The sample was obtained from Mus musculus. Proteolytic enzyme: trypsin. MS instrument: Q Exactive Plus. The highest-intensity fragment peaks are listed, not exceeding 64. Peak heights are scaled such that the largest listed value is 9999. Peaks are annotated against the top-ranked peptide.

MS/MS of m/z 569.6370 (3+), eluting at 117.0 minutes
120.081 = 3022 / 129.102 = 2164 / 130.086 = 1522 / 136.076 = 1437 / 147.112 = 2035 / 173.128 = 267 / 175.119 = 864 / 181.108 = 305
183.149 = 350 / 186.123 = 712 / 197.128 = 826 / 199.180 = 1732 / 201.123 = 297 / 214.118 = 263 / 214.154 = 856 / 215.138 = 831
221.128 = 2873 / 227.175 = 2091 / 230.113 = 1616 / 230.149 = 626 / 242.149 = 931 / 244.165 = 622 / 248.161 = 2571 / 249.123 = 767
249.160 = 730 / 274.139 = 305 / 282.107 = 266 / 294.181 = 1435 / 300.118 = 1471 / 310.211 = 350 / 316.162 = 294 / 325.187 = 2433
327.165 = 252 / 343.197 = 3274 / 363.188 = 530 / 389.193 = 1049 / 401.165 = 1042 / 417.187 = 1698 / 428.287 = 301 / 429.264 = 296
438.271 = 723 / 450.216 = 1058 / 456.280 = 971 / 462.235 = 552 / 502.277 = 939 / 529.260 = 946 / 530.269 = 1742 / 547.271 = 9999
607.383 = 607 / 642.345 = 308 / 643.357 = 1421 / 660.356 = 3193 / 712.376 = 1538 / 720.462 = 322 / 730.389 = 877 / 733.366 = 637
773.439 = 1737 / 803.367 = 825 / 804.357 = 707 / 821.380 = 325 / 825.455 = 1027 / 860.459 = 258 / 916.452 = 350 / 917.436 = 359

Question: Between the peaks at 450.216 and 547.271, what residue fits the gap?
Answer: Between the peaks lies a gap of 97.055, matching proline (P), for which the residue mass is 97.053.

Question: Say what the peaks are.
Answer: {"120.08": "imm(F)", "129.10": "y1-H2O", "130.09": "y1-NH3", "147.11": "y1", "173.13": "int. SL-CO", "186.12": "int. NV-CO", "199.18": "int. LL-CO", "201.12": "int. SL", "214.12": "int. NV", "221.13": "a2", "227.18": "int. LL", "230.15": "y2-H2O", "248.16": "y2", "249.12": "b2", "274.14": "y5^2", "282.11": "int. PSD-H2O", "300.12": "int. PSD", "363.19": "y3", "401.17": "int. PSDT", "450.22": "y4", "462.24": "b4", "529.26": "y5-H2O", "547.27": "y5", "642.35": "y6-H2O", "660.36": "y6", "773.44": "y7", "803.37": "b8-H2O", "804.36": "b8-NH3", "821.38": "b8", "916.45": "b9-H2O", "917.44": "b9-NH3"}

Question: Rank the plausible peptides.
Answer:
1. TFNVNTGSLLLPSDTK: 99%

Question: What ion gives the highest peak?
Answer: m/z 547.271 = y5; the last 5 residues (PSDTK), charge 1+.

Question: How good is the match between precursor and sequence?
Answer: Calculation gives m/z 569.6368, hence an error of +0.3 ppm.